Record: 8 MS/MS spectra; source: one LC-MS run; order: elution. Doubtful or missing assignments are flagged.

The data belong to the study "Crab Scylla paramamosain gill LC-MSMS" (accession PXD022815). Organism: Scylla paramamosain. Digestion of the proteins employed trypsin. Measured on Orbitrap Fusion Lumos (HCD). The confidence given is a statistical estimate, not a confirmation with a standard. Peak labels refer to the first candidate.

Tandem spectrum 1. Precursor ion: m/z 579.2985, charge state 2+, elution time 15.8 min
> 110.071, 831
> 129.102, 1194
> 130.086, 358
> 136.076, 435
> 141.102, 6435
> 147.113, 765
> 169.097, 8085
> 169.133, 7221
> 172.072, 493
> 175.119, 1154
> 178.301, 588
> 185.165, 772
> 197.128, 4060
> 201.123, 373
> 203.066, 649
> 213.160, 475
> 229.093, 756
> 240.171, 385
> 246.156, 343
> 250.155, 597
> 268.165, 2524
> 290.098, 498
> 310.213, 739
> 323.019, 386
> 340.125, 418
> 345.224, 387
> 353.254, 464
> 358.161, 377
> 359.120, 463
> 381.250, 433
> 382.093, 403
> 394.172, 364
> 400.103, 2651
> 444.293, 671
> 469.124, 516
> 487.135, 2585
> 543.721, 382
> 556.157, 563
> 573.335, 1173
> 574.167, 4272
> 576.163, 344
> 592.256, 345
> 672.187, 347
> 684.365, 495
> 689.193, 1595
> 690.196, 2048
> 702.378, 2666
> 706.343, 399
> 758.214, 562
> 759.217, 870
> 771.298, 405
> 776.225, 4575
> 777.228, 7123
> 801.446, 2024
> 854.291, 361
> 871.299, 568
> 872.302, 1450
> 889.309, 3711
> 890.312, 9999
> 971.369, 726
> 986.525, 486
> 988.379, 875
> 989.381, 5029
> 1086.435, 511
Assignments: 172.072 -> b2; 175.119 -> y1; 229.093 -> b3; 246.156 -> y2; 340.125 -> b4-NH3; 345.224 -> y3; 444.293 -> y4; 573.335 -> y5; 684.365 -> y6-H2O; 702.378 -> y6; 801.446 -> y7; 986.525 -> y9
Sequences that fit:
  GNGQVEEVVAR, probability 0.90
Molecular formula: C47H80N16O18
Monoisotopic mass: 1156.5836 Da
Cleavages seen: 9 of 10
Taxon: Scylla paramamosain
Order not shown by the fragments: G1-N2

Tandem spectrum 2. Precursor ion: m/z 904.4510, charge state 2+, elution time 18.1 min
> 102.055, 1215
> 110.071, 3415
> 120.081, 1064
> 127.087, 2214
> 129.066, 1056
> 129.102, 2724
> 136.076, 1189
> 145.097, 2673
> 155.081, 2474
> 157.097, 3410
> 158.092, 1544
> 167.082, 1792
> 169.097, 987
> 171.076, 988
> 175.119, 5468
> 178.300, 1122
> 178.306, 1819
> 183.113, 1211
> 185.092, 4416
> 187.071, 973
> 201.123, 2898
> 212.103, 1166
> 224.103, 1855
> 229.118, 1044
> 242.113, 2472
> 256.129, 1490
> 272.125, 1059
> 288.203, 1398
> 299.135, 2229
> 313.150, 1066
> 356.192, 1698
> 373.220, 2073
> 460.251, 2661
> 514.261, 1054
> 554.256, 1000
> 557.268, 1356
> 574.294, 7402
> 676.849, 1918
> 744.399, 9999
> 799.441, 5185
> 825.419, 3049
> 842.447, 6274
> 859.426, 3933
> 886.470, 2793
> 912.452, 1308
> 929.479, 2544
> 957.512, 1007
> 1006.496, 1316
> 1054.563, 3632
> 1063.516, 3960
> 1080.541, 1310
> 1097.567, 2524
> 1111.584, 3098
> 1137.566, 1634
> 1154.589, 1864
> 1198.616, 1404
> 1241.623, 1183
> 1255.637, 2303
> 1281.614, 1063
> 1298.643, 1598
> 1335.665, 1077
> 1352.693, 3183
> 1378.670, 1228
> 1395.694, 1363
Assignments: none
Sequences that fit: no peptide assigned

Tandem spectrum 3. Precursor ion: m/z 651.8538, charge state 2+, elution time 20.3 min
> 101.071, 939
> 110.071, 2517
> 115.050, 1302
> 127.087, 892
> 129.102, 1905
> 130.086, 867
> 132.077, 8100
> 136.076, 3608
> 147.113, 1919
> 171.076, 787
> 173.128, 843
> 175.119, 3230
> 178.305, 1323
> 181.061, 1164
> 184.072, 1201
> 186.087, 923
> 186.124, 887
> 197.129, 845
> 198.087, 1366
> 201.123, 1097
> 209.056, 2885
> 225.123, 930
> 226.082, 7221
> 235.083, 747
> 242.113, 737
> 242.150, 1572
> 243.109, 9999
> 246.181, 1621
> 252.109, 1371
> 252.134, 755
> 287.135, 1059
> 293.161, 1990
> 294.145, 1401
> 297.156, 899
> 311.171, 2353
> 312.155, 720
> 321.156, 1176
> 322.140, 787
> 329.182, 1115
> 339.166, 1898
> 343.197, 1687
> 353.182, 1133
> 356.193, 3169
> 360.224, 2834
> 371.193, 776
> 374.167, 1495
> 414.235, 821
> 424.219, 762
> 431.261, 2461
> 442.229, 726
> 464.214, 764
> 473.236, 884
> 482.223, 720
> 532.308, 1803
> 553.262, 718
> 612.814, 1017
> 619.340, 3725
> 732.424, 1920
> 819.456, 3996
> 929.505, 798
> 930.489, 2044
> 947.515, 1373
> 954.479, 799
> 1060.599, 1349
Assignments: 101.071 -> Imm-Q; 129.102 -> y1-H2O; 130.086 -> y1-NH3; 147.113 -> y1; 173.128 -> int. SL-CO; 186.087 -> int. AN; 201.123 -> int. SL; 226.082 -> b2-NH3; 242.150 -> int. QL; 243.109 -> b2; 246.181 -> y2; 287.135 -> int. TAN; 311.171 -> int. LQS-H2O; 329.182 -> int. LQS; 339.166 -> b3-NH3; 343.197 -> y3-NH3; 356.193 -> b3; 360.224 -> y3; 374.167 -> int. STAN; 414.235 -> y4-NH3; 431.261 -> y4; 532.308 -> y5; 619.340 -> y6; 732.424 -> y7; 819.456 -> y8; 929.505 -> y9-H2O; 930.489 -> y9-NH3; 947.515 -> y9; 1060.599 -> y10
Sequences that fit:
  NQLQSLSTANVK, probability 0.99
Molecular formula: C54H95N17O20
Monoisotopic mass: 1301.6939 Da
Cleavages seen: 10 of 11
Order not shown by the fragments: N1-Q2

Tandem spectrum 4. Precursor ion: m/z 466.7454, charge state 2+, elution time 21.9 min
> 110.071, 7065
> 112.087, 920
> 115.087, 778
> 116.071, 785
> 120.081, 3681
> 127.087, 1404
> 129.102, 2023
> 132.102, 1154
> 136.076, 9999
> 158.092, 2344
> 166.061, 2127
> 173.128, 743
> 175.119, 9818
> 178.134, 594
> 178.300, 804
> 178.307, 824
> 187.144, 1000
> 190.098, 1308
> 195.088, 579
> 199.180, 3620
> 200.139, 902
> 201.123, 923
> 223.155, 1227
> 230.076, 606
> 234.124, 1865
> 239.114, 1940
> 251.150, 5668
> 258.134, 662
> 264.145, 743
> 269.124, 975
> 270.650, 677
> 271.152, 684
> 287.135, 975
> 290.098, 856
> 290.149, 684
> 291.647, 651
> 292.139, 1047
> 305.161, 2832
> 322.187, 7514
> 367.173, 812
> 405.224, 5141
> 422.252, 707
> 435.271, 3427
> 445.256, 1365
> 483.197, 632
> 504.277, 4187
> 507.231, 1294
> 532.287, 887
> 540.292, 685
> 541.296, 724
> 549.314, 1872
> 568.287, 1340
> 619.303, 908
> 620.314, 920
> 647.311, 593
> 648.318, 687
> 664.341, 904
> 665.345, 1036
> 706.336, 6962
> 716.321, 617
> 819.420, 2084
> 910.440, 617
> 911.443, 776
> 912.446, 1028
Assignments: none
Sequences that fit: unassigned

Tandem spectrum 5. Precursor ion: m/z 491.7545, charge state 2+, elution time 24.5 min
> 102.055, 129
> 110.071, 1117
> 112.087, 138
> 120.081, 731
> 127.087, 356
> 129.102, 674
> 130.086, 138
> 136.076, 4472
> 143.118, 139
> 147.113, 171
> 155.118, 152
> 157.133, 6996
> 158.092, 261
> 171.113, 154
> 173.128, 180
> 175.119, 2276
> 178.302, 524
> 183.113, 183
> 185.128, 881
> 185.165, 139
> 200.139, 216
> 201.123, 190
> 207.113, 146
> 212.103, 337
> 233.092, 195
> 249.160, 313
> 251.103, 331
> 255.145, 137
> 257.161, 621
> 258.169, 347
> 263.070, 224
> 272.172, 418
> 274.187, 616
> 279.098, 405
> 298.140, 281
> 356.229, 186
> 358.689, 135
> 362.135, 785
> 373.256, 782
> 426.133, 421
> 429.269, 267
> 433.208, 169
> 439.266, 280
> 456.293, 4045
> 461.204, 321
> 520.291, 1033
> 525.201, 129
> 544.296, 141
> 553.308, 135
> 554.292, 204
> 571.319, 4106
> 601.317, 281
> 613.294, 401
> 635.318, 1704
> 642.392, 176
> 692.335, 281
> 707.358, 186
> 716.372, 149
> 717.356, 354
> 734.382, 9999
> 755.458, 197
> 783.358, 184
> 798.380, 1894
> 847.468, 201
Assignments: 112.087 -> Imm-R-NH3; 136.076 -> Imm-Y; 157.133 -> a2; 158.092 -> y1-NH3; 175.119 -> y1; 185.128 -> b2; 251.103 -> int. YD-CO; 257.161 -> y2-NH3; 263.070 -> int. DM(+15.99); 274.187 -> y2; 279.098 -> int. YD; 356.229 -> y3-NH3; 362.135 -> int. DM(+15.99)V; 373.256 -> y3; 426.133 -> int. YDM(+15.99); 456.293 -> y4-CH4SO; 461.204 -> int. DM(+15.99)VV; 520.291 -> y4; 525.201 -> int. YDM(+15.99)V; 571.319 -> y5-CH4SO; 635.318 -> y5; 734.382 -> y6-CH4SO; 798.380 -> y6; 847.468 -> y7-CH4SO
Sequences that fit:
  AIYDM(+15.99)VVR, probability 0.99
Molecular formula: C43H71N11O13S
Monoisotopic mass: 981.4954 Da
Cleavages seen: 6 of 7
Taxon: Scylla paramamosain
Order not shown by the fragments: A1-I2

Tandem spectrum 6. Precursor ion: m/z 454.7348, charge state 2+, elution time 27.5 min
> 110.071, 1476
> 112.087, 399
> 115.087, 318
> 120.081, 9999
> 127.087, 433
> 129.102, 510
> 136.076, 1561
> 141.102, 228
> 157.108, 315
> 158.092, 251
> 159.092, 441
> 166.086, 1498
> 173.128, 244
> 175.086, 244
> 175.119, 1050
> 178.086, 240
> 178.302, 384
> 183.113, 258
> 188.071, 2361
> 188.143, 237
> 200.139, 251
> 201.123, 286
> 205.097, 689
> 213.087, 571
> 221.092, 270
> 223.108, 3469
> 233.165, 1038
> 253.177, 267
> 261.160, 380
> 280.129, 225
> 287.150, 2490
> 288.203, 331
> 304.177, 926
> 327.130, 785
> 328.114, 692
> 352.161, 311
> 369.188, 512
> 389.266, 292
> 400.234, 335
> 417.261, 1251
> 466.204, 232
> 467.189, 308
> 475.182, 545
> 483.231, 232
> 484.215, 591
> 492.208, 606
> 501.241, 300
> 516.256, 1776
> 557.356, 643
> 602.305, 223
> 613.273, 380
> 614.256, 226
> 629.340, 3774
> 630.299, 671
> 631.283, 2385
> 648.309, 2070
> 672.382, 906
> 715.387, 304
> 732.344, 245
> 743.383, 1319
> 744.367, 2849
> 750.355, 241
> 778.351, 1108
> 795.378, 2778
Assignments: 112.087 -> Imm-R-NH3; 120.081 -> Imm-F; 166.086 -> y1; 213.087 -> int. PD; 233.165 -> a2; 261.160 -> b2; 280.129 -> y2; 304.177 -> int. FR; 327.130 -> int. PDN; 369.188 -> int. RPD; 389.266 -> a3; 400.234 -> b3-NH3; 417.261 -> b3; 475.182 -> y4-NH3; 483.231 -> int. RPDN; 492.208 -> y4; 516.256 -> int. FRPD; 629.340 -> b5; 630.299 -> y5-H2O; 631.283 -> y5-NH3; 648.309 -> y5; 715.387 -> a6; 743.383 -> b6; 778.351 -> y6-NH3; 795.378 -> y6
Sequences that fit:
  IFRPDNF, probability 0.50
  LFRPDNF, probability 0.50
These differ only by I and L, which have the same mass.

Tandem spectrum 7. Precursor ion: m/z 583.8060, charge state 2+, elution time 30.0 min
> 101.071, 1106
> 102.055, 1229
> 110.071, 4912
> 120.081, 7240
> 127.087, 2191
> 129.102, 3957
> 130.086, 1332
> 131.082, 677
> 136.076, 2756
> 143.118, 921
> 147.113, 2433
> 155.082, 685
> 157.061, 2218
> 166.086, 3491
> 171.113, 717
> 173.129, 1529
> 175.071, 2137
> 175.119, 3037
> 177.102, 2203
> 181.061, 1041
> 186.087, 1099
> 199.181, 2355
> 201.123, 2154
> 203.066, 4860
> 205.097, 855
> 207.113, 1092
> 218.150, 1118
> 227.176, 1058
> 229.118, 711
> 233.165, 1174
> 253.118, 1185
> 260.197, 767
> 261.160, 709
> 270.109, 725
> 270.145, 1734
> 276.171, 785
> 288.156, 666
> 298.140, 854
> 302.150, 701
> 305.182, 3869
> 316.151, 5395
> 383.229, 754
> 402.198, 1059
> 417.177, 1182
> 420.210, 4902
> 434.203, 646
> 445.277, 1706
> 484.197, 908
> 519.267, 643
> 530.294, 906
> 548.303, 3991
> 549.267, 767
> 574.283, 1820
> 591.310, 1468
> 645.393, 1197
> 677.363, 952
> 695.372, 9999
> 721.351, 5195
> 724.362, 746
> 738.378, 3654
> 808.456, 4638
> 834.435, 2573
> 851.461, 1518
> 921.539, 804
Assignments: 120.081 -> Imm-F; 129.102 -> y1-H2O; 130.086 -> y1-NH3; 147.113 -> y1; 175.071 -> a2; 199.181 -> int. LL-CO; 201.123 -> y2-NH3; 203.066 -> b2; 218.150 -> y2; 227.176 -> int. LL; 229.118 -> int. DL; 233.165 -> int. LF-CO; 261.160 -> int. LF; 288.156 -> a3; 298.140 -> b3-H2O; 305.182 -> y3; 316.151 -> b3; 402.198 -> y4-H2O; 420.210 -> y4; 434.203 -> int. FK(+43.01)D; 574.283 -> y5-NH3; 591.310 -> y5; 721.351 -> y6-NH3; 738.378 -> y6; 834.435 -> y7-NH3; 851.461 -> y7
Sequences that fit:
  SDLLFK(+43.01)DSAK, probability 0.90
Molecular formula: C51H83N13O18
Monoisotopic mass: 1165.5979 Da
Cleavages seen: 8 of 9
Taxon: Scylla paramamosain
Order not shown by the fragments: S1-D2

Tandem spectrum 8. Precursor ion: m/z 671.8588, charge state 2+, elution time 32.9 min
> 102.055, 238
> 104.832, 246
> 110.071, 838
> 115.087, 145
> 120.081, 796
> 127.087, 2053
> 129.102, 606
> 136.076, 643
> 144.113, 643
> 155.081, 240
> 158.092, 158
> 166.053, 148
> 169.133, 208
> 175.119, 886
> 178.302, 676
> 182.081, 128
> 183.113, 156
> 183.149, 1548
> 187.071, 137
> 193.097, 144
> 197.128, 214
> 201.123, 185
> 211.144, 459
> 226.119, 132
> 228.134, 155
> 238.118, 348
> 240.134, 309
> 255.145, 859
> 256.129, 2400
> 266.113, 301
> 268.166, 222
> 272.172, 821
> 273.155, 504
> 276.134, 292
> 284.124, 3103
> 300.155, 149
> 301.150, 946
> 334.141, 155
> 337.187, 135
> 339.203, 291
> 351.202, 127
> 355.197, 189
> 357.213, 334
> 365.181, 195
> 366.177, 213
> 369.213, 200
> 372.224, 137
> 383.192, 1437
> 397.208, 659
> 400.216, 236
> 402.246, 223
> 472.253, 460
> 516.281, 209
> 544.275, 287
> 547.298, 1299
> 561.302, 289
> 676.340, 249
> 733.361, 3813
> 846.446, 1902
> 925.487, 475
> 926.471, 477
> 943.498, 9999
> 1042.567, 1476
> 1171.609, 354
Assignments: 102.055 -> Imm-E; 120.081 -> Imm-F; 144.113 -> a1; 158.092 -> y1-NH3; 169.133 -> int. VP-CO; 175.119 -> y1; 183.149 -> int. PI-CO; 187.071 -> int. GE; 197.128 -> int. VP; 211.144 -> int. PI; 226.119 -> int. QP; 255.145 -> y2-NH3; 268.166 -> int. PIG; 272.172 -> y2; 273.155 -> a2; 276.134 -> int. FQ; 284.124 -> b2-NH3; 300.155 -> int. IGE; 301.150 -> b2; 334.141 -> int. GEF; 372.224 -> a3; 383.192 -> b3-NH3; 397.208 -> int. PIGE; 400.216 -> b3; 544.275 -> int. PIGEF; 547.298 -> y4; 676.340 -> y5; 733.361 -> y6; 846.446 -> y7; 1042.567 -> y9; 1171.609 -> y10
Sequences that fit:
  K(+43.01)EVPIGEFQPR, probability 0.85
  (+43.01)-KEVPIGEFQPR, probability 0.05
Too few site-determining ions to place the modification firmly.
Molecular formula: C60H95N17O18
Monoisotopic mass: 1341.7041 Da
Cleavages seen: 9 of 10
Taxon: Scylla paramamosain
Order not shown by the fragments: F8-Q9